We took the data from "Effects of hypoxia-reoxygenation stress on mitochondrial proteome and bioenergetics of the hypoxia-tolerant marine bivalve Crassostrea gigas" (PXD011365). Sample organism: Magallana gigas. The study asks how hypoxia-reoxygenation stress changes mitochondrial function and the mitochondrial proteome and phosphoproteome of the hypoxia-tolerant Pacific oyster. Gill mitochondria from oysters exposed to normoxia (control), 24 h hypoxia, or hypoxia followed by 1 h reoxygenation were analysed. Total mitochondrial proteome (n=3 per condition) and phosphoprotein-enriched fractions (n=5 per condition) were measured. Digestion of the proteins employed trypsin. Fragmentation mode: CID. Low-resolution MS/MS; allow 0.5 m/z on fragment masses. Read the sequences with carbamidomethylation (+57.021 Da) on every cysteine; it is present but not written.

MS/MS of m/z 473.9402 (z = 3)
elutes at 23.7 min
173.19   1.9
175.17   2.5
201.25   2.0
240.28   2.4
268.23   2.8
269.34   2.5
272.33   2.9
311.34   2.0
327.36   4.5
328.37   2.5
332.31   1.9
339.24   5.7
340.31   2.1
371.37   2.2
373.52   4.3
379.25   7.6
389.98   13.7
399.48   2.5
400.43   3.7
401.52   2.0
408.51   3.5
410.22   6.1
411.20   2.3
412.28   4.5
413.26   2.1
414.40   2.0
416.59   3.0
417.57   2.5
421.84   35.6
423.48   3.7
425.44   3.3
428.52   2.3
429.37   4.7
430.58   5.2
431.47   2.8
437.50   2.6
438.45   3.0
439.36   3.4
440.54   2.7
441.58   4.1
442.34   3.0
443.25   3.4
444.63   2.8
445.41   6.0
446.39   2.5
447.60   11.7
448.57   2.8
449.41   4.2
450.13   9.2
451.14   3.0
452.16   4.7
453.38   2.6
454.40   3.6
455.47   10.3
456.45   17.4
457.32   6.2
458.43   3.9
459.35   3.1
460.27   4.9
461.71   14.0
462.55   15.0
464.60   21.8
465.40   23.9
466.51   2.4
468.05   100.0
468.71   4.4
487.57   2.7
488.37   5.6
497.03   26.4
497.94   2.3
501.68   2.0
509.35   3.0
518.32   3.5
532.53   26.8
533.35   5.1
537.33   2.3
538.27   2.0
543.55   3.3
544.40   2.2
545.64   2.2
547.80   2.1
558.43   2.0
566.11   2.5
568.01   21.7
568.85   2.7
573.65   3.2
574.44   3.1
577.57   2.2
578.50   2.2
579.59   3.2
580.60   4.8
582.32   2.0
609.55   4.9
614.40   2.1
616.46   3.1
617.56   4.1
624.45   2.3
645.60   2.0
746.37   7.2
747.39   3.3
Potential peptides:
1) EGVAAVDKLHKPR (near certain, 99%)
Bond coverage: 7 of 12; Protein match: LEM domain-containing protein (A0A8W8LRI5); Taxon: Magallana gigas
Annotation: y1 175.17 | y6²⁺ 389.98 | y7²⁺ 447.60 | parent-H2O³⁺ 468.05 | y8²⁺ 497.03 | y9²⁺ 532.53 | y4 537.33 | y10²⁺ 568.01